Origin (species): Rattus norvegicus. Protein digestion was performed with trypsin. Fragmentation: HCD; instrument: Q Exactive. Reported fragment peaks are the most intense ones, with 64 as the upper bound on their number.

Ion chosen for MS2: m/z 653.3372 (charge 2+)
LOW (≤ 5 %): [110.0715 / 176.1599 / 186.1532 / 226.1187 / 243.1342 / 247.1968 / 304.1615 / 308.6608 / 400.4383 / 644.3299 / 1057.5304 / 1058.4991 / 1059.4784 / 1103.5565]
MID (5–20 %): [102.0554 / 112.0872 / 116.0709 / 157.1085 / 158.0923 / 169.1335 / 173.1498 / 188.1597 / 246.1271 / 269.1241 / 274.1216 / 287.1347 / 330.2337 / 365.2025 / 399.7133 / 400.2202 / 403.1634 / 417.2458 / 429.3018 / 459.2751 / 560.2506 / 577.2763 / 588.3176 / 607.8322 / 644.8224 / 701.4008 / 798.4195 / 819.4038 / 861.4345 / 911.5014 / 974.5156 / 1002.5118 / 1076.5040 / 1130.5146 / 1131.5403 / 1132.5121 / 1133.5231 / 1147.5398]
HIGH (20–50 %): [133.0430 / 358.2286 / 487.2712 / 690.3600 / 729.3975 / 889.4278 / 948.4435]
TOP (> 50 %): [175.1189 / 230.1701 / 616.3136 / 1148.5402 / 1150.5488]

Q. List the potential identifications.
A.
1. (tmt)-QEELC(cam)LER	confident, 99%

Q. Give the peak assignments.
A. 102.0554 (E immonium); 112.0872 (R-NH3 immonium); 133.0430 (C(cam) immonium); 157.1085 (y1-H2O); 158.0923 (y1-NH3); 175.1189 (y1); 230.1701 (tag ion); 243.1342 (internal EL); 246.1271 (internal LC(cam)-CO); 274.1216 (internal LC(cam)); 287.1347 (y2-NH3); 304.1615 (y2); 330.2337 (a1); 358.2286 (b1); 400.2202 (y3-NH3); 403.1634 (internal ELC(cam)); 417.2458 (y3); 459.2751 (a2); 487.2712 (b2); 560.2506 (y4-NH3); 577.2763 (y4); 588.3176 (a3); 616.3136 (b3); 644.3299 (p-H2O²⁺); 644.8224 (p-NH3²⁺); 690.3600 (y5); 701.4008 (a4); 729.3975 (b4); 819.4038 (y6); 861.4345 (a5); 889.4278 (b5); 948.4435 (y7); 974.5156 (a6); 1002.5118 (b6)

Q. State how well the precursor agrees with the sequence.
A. Calculation gives m/z 653.3371, hence an error of +0.1 ppm.

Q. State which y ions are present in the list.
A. y1, y2, y3, y4, y5, y6 and y7.

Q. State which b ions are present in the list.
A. b1, b2, b3, b4, b5 and b6.